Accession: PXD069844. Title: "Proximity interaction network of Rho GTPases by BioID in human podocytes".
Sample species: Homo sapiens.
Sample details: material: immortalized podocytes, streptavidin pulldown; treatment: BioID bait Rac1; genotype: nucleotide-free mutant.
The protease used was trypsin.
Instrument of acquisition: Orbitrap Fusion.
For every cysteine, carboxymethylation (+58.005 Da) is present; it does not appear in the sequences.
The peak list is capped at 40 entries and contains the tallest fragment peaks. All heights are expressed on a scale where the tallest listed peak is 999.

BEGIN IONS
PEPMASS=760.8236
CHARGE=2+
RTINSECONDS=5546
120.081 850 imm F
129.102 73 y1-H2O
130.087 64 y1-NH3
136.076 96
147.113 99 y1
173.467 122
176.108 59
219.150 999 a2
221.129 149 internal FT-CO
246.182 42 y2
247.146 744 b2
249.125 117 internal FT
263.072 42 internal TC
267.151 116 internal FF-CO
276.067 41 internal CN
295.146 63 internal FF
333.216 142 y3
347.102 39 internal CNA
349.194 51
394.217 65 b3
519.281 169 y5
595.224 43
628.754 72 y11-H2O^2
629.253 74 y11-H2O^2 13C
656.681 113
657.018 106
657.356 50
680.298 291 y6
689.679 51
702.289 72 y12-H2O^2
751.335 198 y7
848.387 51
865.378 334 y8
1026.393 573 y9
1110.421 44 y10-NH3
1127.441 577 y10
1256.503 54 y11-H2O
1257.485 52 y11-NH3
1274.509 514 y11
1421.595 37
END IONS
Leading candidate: VFFTCNACGESVK 0.99
Monoisotopic mass: 1519.6323 Da | Error: +0.2 ppm | Intensity explained: 90% | Bond coverage: 10 of 12 | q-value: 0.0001 | Species: Homo sapiens | Measured neutral mass: 1519.633 Da